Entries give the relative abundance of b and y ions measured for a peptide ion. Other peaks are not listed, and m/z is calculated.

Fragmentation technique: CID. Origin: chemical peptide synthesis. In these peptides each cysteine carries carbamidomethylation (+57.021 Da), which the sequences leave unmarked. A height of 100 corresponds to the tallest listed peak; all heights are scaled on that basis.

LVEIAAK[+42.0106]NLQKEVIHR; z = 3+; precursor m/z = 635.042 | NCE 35
#1 213.1598  6 b2+
#2 312.1779  1 y2+
#3 342.2024  7 b3+
#4 391.2376  3 y6++
#5 425.2619  6 y3+
#6 455.2864  7 b4+
#7 497.8002  1 b9++
#8 524.3303  3 y4+
#9 526.3235  3 b5+
#10 568.8304  6 y9++
#11 597.3607  6 b6+
#12 625.8770  5 b11++
#13 653.3729  6 y5+
#14 689.4017  24 y11++
#15 690.3983  11 b12++
#16 724.9202  49 y12++
#17 739.9325  3 b13++
#18 767.4662  2 b7+
#19 781.4679  15 y6+
#20 796.4745  1 b14++
#21 845.9836  100 y14++
#22 865.0040  4 b15++
#23 895.5178  5 y15++
#24 909.5265  1 y7+
#25 994.5931  1 b9+
#26 1122.6517  2 b10+

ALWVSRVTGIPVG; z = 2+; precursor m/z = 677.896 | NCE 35
#1 272.1605  43 y3+
#2 385.2445  3 y4+
#3 442.2660  5 y5+
#4 470.2762  2 b4+
#5 542.3191  5 b10++
#6 543.3137  5 y6+
#7 585.8351  3 y11++
#8 590.8455  6 b11++
#9 640.3797  19 b12++
#10 642.3821  2 y7+
#11 713.4093  2 b6+
#12 798.4832  1 y8+
#13 812.4777  6 b7+
#14 885.5153  3 y9+
#15 913.5254  14 b8+
#16 970.5469  5 b9+
#17 984.5837  1 y10+
#18 1083.6310  100 b10+

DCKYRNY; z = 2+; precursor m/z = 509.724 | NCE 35
#1 276.0649  7 b2+
#2 362.1658  3 b5++
#3 372.1954  6 y5++
#4 419.1872  7 b6++
#5 452.2252  100 y3+
#6 567.2231  2 b4+
#7 615.2885  20 y4+
#8 723.3243  2 b5+
#9 743.3835  12 y5+

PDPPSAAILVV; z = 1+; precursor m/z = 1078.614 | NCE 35
#1 494.2245  2 b5+
#2 565.2617  3 b6+
#3 636.2988  11 b7+
#4 749.3828  68 b8+
#5 862.4669  60 b9+
#6 866.5346  72 y9+
#7 961.5353  100 b10+

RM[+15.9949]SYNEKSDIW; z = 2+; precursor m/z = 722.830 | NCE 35
#1 318.1812  11 y2+
#2 463.2134  9 b7++
#3 506.7295  17 b8++
#4 520.2402  14 y4+
#5 554.2391  17 b4+
#6 564.2429  100 b9++
#7 571.2617  6 y9++
#8 620.7850  97 b10++
#9 648.3351  17 y5+
#10 668.2820  26 b5+
#11 777.3777  6 y6+
#12 797.3246  49 b6+
#13 925.4196  23 b7+
#14 1012.4517  6 b8+
#15 1127.4786  14 b9+